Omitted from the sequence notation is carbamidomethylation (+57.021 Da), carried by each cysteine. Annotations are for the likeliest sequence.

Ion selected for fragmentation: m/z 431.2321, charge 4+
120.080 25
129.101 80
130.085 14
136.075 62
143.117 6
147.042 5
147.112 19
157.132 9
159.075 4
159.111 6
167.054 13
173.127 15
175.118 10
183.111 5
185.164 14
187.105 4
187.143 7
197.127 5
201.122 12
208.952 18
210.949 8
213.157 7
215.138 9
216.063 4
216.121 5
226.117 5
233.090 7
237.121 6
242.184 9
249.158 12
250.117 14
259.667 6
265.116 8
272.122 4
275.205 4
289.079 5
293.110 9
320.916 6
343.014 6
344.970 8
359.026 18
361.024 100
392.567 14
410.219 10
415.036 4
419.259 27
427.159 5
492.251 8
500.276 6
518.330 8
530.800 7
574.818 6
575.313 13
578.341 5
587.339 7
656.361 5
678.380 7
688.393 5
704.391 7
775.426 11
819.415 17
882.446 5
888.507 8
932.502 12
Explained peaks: y1-H2O = 129.101 | y1-NH3 = 130.085 | Imm-Y = 136.075 | y1 = 147.112 | a2 = 250.117 | y5²⁺ = 259.667 | DGV internal = 272.122 | y2 = 275.205 | y4 = 419.259 | y5 = 518.330 | y10²⁺ = 530.800 | y11-H2O²⁺ = 578.341 | y11²⁺ = 587.339 | y7 = 704.391 | y8 = 819.415 | y9 = 932.502
Match: NYDGVLKIDGEVGSKK
Confidence: 99%
Runners-up: n/a
Modified residues: none
Molecular formula: C75H124N20O26
Theoretical neutral mass: 1720.8996 Da
Precursor mass error: -0.2 ppm
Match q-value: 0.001
Neutral mass: 1720.899 Da
Order not fixed by the main ion series: N1-V5, G10-E11, G13-S14

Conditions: Peptides were generated by digestion with trypsin. Instrument = Q Exactive Plus; fragmentation = HCD.